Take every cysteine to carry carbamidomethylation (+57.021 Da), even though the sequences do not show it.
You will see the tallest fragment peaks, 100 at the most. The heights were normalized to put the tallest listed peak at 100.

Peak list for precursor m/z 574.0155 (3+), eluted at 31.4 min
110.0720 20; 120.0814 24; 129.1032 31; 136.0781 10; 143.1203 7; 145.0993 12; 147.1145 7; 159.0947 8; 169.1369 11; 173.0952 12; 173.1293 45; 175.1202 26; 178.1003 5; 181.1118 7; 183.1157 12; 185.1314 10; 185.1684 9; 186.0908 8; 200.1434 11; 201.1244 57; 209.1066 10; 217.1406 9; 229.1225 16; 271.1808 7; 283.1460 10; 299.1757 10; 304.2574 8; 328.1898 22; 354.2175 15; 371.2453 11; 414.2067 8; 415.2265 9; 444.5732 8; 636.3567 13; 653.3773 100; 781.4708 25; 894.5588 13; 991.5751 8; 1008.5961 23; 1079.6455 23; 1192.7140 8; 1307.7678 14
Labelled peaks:
175.1202: y1 +R
371.2453: y3 +PV
653.3773: y6 +PGQ
781.4708: y7 +K
894.5588: y8 +L
1008.5961: y9 +N
1079.6455: y10 +A
1192.7140: y11 +L
1307.7678: y12 +D
201.1244: b2 +IS
354.2175: y3-NH3
636.3567: y6-NH3
991.5751: y9-NH3
183.1157: b2-H2O
173.1293: a2
185.1314: int. LA
299.1757: int. LAN
328.1898: int. LVD
Peptide: ISLVDLANLKPGQPVR
Confidence: very strong, 99%
Modifications: none
Calculated mass: 1719.0043 Da
Matched intensity: 62%
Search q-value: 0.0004
Neutral mass: 1719.025 Da
Order not fixed by the main ion series: I1-S2, L3-V4, P11-Q13, P14-V15

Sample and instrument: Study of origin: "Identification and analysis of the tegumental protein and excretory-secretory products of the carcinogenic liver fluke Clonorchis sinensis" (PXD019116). Organisms in this study: Rattus norvegicus and Clonorchis sinensis. The sample: time: adult stage. Enzyme used for proteolysis: trypsin. MS used: LTQ Orbitrap Elite.